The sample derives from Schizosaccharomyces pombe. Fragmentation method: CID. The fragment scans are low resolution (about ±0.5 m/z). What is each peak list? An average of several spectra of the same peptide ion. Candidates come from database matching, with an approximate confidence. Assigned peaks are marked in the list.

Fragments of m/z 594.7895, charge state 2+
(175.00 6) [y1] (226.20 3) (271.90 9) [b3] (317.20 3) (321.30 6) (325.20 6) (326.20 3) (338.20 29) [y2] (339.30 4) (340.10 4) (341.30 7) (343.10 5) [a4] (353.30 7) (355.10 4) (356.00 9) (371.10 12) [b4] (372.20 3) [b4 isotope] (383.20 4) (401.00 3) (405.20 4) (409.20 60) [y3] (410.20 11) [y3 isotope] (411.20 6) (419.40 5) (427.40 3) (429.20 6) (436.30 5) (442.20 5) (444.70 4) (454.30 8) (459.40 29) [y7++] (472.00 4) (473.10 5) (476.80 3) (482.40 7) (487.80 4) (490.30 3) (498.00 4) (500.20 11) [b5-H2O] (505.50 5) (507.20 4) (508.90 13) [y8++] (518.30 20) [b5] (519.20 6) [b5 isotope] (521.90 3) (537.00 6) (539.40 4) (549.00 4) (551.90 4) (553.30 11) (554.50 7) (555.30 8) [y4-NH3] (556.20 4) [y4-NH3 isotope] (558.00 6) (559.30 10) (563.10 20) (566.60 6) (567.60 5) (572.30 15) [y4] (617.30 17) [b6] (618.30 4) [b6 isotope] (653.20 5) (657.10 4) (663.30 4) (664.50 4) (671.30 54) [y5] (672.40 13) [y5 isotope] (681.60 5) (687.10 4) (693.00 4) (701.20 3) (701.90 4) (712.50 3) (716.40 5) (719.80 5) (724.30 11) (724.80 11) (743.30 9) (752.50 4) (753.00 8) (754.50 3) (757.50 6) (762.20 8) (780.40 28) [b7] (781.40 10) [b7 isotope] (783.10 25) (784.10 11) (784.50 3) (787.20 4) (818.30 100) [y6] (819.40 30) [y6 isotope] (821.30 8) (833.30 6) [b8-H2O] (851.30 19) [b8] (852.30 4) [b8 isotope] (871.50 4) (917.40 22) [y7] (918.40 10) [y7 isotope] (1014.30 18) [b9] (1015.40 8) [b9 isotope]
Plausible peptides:
1) GDVVM(+15.99)VYAYR (99%)
Formula: C53H81N13O16S
Theoretical neutral mass: 1187.5645 Da
Intensity explained: 60%
Protein: L-2-aminoadipate reductase (lys1, P40976)
Protein positions: 337-346
Protein's organism: Schizosaccharomyces pombe
Order not fixed by the main ion series: G1-D2